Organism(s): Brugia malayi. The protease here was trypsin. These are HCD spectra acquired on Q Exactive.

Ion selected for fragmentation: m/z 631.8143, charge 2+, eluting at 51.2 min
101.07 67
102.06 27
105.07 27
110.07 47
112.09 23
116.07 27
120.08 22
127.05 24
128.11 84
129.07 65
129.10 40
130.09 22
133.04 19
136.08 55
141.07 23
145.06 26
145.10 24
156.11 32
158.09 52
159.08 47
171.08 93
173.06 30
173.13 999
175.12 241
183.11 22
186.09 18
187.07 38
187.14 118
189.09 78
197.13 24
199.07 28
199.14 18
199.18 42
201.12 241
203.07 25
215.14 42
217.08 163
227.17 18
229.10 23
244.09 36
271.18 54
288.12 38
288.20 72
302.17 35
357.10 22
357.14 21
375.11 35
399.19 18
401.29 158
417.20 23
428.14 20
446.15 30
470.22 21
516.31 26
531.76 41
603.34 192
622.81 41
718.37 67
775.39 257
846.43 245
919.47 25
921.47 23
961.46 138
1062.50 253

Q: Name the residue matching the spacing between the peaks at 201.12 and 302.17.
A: With a residue mass of 101.05, threonine (T) matches the gap of 101.05.

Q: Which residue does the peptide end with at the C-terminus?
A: Arginine, R.

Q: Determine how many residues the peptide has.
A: Length: 12 residues.

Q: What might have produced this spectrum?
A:
* SITDAGDSDIIR (near certain)

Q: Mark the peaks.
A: 175.12 (y1), 288.20 (y2), 401.29 (y3), 516.31 (y4), 603.34 (y5), 718.37 (y6), 775.39 (y7), 846.43 (y8), 961.46 (y9), 1062.50 (y10), 531.76 (y10^2), 201.12 (b2), 302.17 (b3), 417.20 (b4), 158.09 (y1-NH3), 271.18 (y2-NH3), 183.11 (b2-H2O), 399.19 (b4-H2O), 470.22 (b5-H2O), 173.13 (a2), 622.81 (p-H2O^2), 101.07 (internal AG-CO), 129.07 (internal AG), 145.06 (internal GD-CO), 159.08 (internal DA-CO), 173.06 (internal GD), 187.07 (internal DA), 187.14 (internal IT-CO), 189.09 (internal TD-CO), 197.13 (internal IT-H2O), 199.07 (internal TD-H2O), 199.18 (internal II-CO), 203.07 (internal DS), 215.14 (internal IT), 217.08 (internal TD), 227.17 (internal II), 244.09 (internal DAG), 288.12 (internal TDA), 375.11 (internal GDSD), 112.09 (R-NH3 immonium)

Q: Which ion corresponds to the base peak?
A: m/z 173.13, ion a2, the first 2 residues (SI), charge 1+, minus CO.

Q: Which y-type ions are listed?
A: y1, y2, y3, y4, y5, y6, y7, y8, y9 and y10.

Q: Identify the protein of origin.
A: Large ribosomal subunit protein eL30 (bma-rpl-30, A0A4E9EXJ4), residues 146 to 157; the same sequence is also encoded elsewhere (other genes: 1).

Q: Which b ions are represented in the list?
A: b2, b3 and b4.